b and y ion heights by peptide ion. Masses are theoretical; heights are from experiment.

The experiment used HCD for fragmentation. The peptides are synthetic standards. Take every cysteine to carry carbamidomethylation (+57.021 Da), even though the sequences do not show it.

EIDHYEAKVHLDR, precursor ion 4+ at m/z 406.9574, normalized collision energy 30
mz 461.565 abund 999 = y11 3+
mz 540.289 abund 899 = y4
mz 403.230 abund 679 = y3
mz 270.648 abund 579 = y4 2+
mz 565.801 abund 579 = y9 2+
mz 423.223 abund 529 = y10 3+
mz 175.119 abund 490 = y1
mz 639.357 abund 470 = y5
mz 419.748 abund 460 = y7 2+
mz 290.146 abund 300 = y2
mz 320.182 abund 290 = y5 2+
mz 280.168 abund 230 = y7 3+
mz 384.230 abund 200 = y6 2+
mz 484.270 abund 170 = y8 2+
mz 499.260 abund 110 = y12 3+
mz 838.489 abund 60 = y7
mz 202.119 abund 50 = y3 2+
mz 767.452 abund 50 = y6
mz 377.537 abund 40 = y9 3+
mz 634.331 abund 40 = y10 2+
mz 691.844 abund 30 = y11 2+
mz 495.220 abund 20 = b4
mz 668.338 abund 20 = b11 2+
mz 967.532 abund 20 = y8

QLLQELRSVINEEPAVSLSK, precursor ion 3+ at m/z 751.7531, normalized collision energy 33
mz 701.419 abund 999 = y7
mz 1006.555 abund 470 = y18 2+
mz 434.261 abund 440 = y4
mz 242.150 abund 420 = b2
mz 234.145 abund 370 = y2
mz 950.013 abund 260 = y17 2+
mz 351.213 abund 240 = y7 2+
mz 1073.547 abund 200 = y10
mz 533.329 abund 180 = y5
mz 355.234 abund 170 = b3
mz 830.462 abund 150 = y8
mz 147.113 abund 140 = y1
mz 821.462 abund 140 = y15 2+
mz 885.983 abund 130 = y16 2+
mz 959.504 abund 120 = y9
mz 347.229 abund 110 = y3
mz 1186.631 abund 80 = y11
mz 604.366 abund 70 = y6
mz 484.780 abund 50 = b8 2+
mz 1063.097 abund 50 = y19 2+
mz 1067.621 abund 50 = b9
mz 1180.705 abund 50 = b10
mz 968.552 abund 20 = b8

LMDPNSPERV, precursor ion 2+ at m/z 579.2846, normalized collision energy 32
mz 798.410 abund 999 = y7
mz 913.437 abund 350 = y8
mz 399.709 abund 230 = y7 2+
mz 500.283 abund 170 = y4
mz 587.315 abund 150 = y5
mz 701.358 abund 140 = y6
mz 360.159 abund 110 = b3
mz 245.132 abund 100 = b2
mz 1044.478 abund 70 = y9
mz 274.187 abund 40 = y2
mz 457.212 abund 40 = b4
mz 403.230 abund 10 = y3

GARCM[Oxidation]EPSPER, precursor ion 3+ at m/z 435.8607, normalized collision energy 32
mz 585.299 abund 999 = y5
mz 401.214 abund 579 = y3
mz 488.246 abund 320 = y4
mz 175.119 abund 260 = y1
mz 721.276 abund 200 = b6
mz 293.153 abund 130 = y5 2+
mz 592.233 abund 130 = b5
mz 285.167 abund 80 = b3
mz 445.198 abund 70 = b4
mz 201.111 abund 50 = y3 2+
mz 296.620 abund 50 = b5 2+
mz 304.162 abund 40 = y2
mz 361.141 abund 40 = b6 2+
mz 589.258 abund 40 = y9 2+
mz 129.066 abund 30 = b2
mz 511.208 abund 30 = y8 2+
mz 714.342 abund 30 = y6
mz 223.102 abund 20 = b4 2+
mz 409.668 abund 20 = b7 2+
mz 244.627 abund 10 = y4 2+
mz 905.360 abund 10 = b8

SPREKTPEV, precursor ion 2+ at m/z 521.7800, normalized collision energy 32
mz 344.182 abund 999 = y3
mz 699.378 abund 989 = b6
mz 463.241 abund 869 = b8 2+
mz 598.331 abund 509 = b5
mz 398.719 abund 290 = b7 2+
mz 445.229 abund 180 = y4
mz 341.193 abund 140 = b3
mz 247.129 abund 100 = y2
mz 350.193 abund 90 = b6 2+
mz 470.236 abund 90 = b4
mz 925.474 abund 90 = b8
mz 118.086 abund 70 = y1

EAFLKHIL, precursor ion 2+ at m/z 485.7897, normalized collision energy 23
mz 420.242 abund 999 = b7 2+
mz 385.750 abund 739 = y6 2+
mz 421.268 abund 460 = y7 2+
mz 770.492 abund 460 = y6
mz 510.340 abund 450 = y4
mz 726.393 abund 440 = b6
mz 245.186 abund 430 = y2
mz 201.087 abund 380 = b2
mz 623.424 abund 380 = y5
mz 348.155 abund 250 = b3
mz 382.245 abund 240 = y3
mz 132.102 abund 140 = y1
mz 839.477 abund 140 = b7
mz 363.700 abund 110 = b6 2+
mz 461.239 abund 80 = b4
mz 589.334 abund 60 = b5
mz 312.216 abund 40 = y5 2+
mz 841.529 abund 40 = y7

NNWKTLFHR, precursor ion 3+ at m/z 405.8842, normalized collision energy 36
mz 459.246 abund 999 = y3
mz 673.378 abund 939 = y5
mz 175.119 abund 729 = y1
mz 312.178 abund 589 = y2
mz 572.330 abund 500 = y4
mz 801.473 abund 270 = y6
mz 229.093 abund 110 = b2
mz 401.240 abund 100 = y6 2+
mz 156.593 abund 90 = y2 2+
mz 230.127 abund 80 = y3 2+
mz 286.669 abund 50 = y4 2+
mz 337.193 abund 30 = y5 2+
mz 415.172 abund 30 = b3
mz 494.280 abund 20 = y7 2+
mz 644.315 abund 10 = b5
mz 987.552 abund 10 = y7

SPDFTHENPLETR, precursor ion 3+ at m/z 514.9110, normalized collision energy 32
mz 615.346 abund 999 = y5
mz 679.820 abund 899 = y11 2+
mz 276.167 abund 629 = y2
mz 498.249 abund 490 = y8 2+
mz 405.209 abund 470 = y3
mz 729.389 abund 440 = y6
mz 308.177 abund 430 = y5 2+
mz 185.092 abund 400 = b2
mz 858.432 abund 340 = y7
mz 622.307 abund 310 = y10 2+
mz 548.773 abund 290 = y9 2+
mz 518.293 abund 230 = y4
mz 728.347 abund 190 = y12 2+
mz 300.119 abund 140 = b3
mz 175.119 abund 130 = y1
mz 464.693 abund 130 = b8 2+
mz 995.490 abund 120 = y8
mz 928.380 abund 100 = b8
mz 407.672 abund 80 = b7 2+
mz 343.151 abund 40 = b6 2+
mz 685.294 abund 40 = b6
mz 814.337 abund 40 = b7
mz 1096.538 abund 40 = y9
mz 447.187 abund 30 = b4
mz 513.220 abund 30 = b9 2+
mz 684.807 abund 30 = b12 2+
mz 365.198 abund 20 = y6 2+
mz 548.235 abund 20 = b5

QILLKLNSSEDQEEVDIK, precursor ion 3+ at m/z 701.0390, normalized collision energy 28
mz 260.197 abund 999 = y2
mz 930.483 abund 979 = y16 2+
mz 732.377 abund 689 = y6
mz 147.113 abund 589 = y1
mz 975.463 abund 589 = y8
mz 375.224 abund 470 = y3
mz 603.335 abund 450 = y5
mz 817.399 abund 390 = y14 2+
mz 242.150 abund 290 = b2
mz 860.436 abund 290 = y7
mz 873.941 abund 260 = y15 2+
mz 1104.505 abund 260 = y9
mz 474.292 abund 250 = y4
mz 1191.538 abund 160 = y10
mz 921.460 abund 120 = b16 2+
mz 1392.613 abund 120 = y12
mz 1278.570 abund 110 = y11
mz 355.234 abund 80 = b3
mz 1505.697 abund 80 = y13
mz 987.026 abund 70 = y17 2+
mz 488.235 abund 50 = y8 2+
mz 621.340 abund 50 = b11 2+
mz 709.497 abund 50 = b6
mz 978.002 abund 40 = b17 2+

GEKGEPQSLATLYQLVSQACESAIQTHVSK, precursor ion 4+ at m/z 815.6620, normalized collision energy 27
mz 1025.007 abund 999 = y18 2+
mz 822.904 abund 987 = y15 2+
mz 879.446 abund 901 = y16 2+
mz 773.370 abund 889 = y14 2+
mz 943.475 abund 597 = y17 2+
mz 816.425 abund 500 = y22 3+
mz 501.230 abund 390 = b5
mz 1132.073 abund 292 = y20 2+
mz 1081.549 abund 280 = y19 2+
mz 499.251 abund 256 = b10 2+
mz 549.775 abund 256 = b11 2+
mz 699.378 abund 244 = y6
mz 813.374 abund 231 = b8
mz 1211.627 abund 219 = b12
mz 606.317 abund 207 = b12 2+
mz 926.458 abund 207 = b9
mz 970.532 abund 207 = y9
mz 1167.592 abund 207 = y21 2+
mz 463.733 abund 195 = b9 2+
mz 234.145 abund 183 = y2
mz 665.825 abund 183 = y12 2+
mz 808.420 abund 183 = b15 2+
mz 1098.543 abund 183 = b11
mz 1259.605 abund 183 = y11
mz 571.320 abund 171 = y5
mz 726.342 abund 171 = b7
mz 997.495 abund 171 = b10
mz 1099.574 abund 171 = y10
mz 1330.642 abund 171 = y12
mz 687.849 abund 158 = b13 2+
mz 729.854 abund 158 = y13 2+
mz 1545.733 abund 158 = y14
mz 751.878 abund 146 = b14 2+
mz 407.190 abund 134 = b8 2+
mz 470.272 abund 134 = y4
mz 630.306 abund 134 = y11 2+
mz 812.462 abund 134 = y7
mz 315.166 abund 110 = b3
mz 333.213 abund 110 = y3
mz 883.500 abund 97 = y8
mz 147.113 abund 61 = y1
mz 1374.690 abund 61 = b13
mz 683.674 abund 49 = y18 3+
mz 1644.801 abund 49 = y15
mz 187.071 abund 37 = b2
mz 363.674 abund 37 = b7 2+
mz 1224.134 abund 37 = y22 2+
mz 1267.650 abund 37 = y23 2+
mz 1458.701 abund 37 = y13
mz 485.769 abund 24 = y9 2+
mz 755.051 abund 24 = y20 3+
mz 857.954 abund 24 = b16 2+
mz 901.470 abund 24 = b17 2+
mz 1009.501 abund 24 = b28 3+

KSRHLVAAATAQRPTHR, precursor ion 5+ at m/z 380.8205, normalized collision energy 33
mz 433.241 abund 999 = y7 2+
mz 175.119 abund 579 = y1
mz 483.765 abund 559 = y8 2+
mz 397.723 abund 490 = y6 2+
mz 432.264 abund 490 = b8 2+
mz 396.746 abund 460 = b7 2+
mz 510.278 abund 390 = y4
mz 361.227 abund 210 = b6 2+
mz 519.284 abund 190 = y9 2+
mz 311.693 abund 140 = b5 2+
mz 467.783 abund 130 = b9 2+
mz 312.191 abund 70 = b9 3+
mz 509.294 abund 70 = b4
mz 255.151 abund 60 = b4 2+
mz 333.693 abund 50 = y5 2+
mz 413.226 abund 50 = y3
mz 622.378 abund 50 = b5
mz 255.643 abund 40 = y4 2+
mz 554.802 abund 40 = y10 2+
mz 590.321 abund 40 = y11 2+
mz 721.447 abund 30 = b6
mz 518.307 abund 20 = b10 2+
mz 591.331 abund 20 = y16 3+
mz 156.593 abund 10 = y2 2+
mz 322.846 abund 10 = y8 3+

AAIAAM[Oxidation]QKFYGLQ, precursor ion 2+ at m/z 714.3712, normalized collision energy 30
mz 147.076 abund 999 = y1
mz 256.166 abund 430 = b3
mz 260.160 abund 200 = y2
mz 1101.540 abund 180 = y9
mz 1172.577 abund 170 = y10
mz 327.203 abund 160 = b4
mz 1030.503 abund 140 = y8
mz 1168.582 abund 140 = b11
mz 755.409 abund 120 = y6
mz 948.497 abund 110 = b9
mz 1111.560 abund 90 = b10
mz 143.081 abund 80 = b2
mz 398.240 abund 80 = b5
mz 480.245 abund 80 = y4
mz 883.467 abund 80 = y7
mz 1281.666 abund 80 = b12
mz 317.182 abund 70 = y3
mz 545.275 abund 50 = b6
mz 551.273 abund 40 = y9 2+
mz 556.284 abund 40 = b10 2+
mz 643.334 abund 40 = y11 2+
mz 673.334 abund 40 = b7
mz 627.314 abund 30 = y5
mz 641.337 abund 30 = b12 2+
mz 801.429 abund 30 = b8
mz 584.795 abund 20 = b11 2+
mz 586.792 abund 20 = y10 2+

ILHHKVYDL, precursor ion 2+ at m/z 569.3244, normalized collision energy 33
mz 456.240 abund 999 = y7 2+
mz 774.414 abund 599 = y6
mz 364.234 abund 470 = b3
mz 247.129 abund 390 = y2
mz 512.782 abund 340 = y8 2+
mz 637.356 abund 310 = y5
mz 503.777 abund 270 = b8 2+
mz 911.473 abund 260 = y7
mz 251.150 abund 160 = b4 2+
mz 728.457 abund 160 = b6
mz 629.388 abund 150 = b5
mz 132.102 abund 140 = y1
mz 319.181 abund 140 = y5 2+
mz 446.264 abund 130 = b7 2+
mz 501.293 abund 130 = b4
mz 227.175 abund 110 = b2
mz 410.192 abund 100 = y3
mz 387.711 abund 90 = y6 2+
mz 364.732 abund 80 = b6 2+
mz 891.520 abund 80 = b7
mz 1024.557 abund 60 = y8
mz 1006.547 abund 50 = b8
mz 315.198 abund 30 = b5 2+
mz 509.261 abund 10 = y4